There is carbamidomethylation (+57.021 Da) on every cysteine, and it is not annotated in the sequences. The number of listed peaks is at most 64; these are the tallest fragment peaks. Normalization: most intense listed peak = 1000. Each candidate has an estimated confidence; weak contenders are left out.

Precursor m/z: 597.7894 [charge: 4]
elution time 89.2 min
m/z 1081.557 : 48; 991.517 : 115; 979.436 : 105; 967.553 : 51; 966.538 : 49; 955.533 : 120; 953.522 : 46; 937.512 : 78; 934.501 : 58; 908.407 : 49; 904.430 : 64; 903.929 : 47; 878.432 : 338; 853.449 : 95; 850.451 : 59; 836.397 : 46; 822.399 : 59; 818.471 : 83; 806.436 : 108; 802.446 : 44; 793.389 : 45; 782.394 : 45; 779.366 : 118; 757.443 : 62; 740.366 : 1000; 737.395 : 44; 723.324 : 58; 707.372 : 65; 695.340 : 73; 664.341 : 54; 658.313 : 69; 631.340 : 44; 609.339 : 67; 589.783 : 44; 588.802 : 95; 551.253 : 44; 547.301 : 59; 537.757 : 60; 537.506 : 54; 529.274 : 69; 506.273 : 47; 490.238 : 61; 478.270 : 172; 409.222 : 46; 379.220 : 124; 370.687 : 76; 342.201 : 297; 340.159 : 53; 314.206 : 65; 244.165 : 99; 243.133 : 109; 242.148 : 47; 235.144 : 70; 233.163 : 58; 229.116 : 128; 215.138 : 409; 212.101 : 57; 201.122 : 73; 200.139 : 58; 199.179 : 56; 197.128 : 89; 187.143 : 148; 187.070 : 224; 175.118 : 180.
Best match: EIPGGQYTNLHFQAHSM[+15.9949]GLGSK
Estimated confidence: probable, 85%
PTMs: oxidation on M17 | Formula: C104H158N30O33S | Theoretical neutral mass: 2387.1328 Da | Bonds covered: 6 of 21 | Cleavage: one end was not made by the enzyme | Residues the ladder does not order: E1-I2, P3-Q6, T8-L10, F12-H15, S16-K22
Explained peaks:
- 215.138: a2
- 243.133: b2
- 695.340: y7
- 658.313: y12^2
- 904.430: y16^2+i
- 822.399: y15^2
- 903.929: y16^2
- 631.340: y7-CH4SO
- 589.783: y11^2

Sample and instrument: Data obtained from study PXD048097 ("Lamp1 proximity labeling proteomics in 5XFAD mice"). Source species: Mus musculus. Proteolysis was carried out with trypsin. How were the spectra acquired? On Q Exactive, using HCD.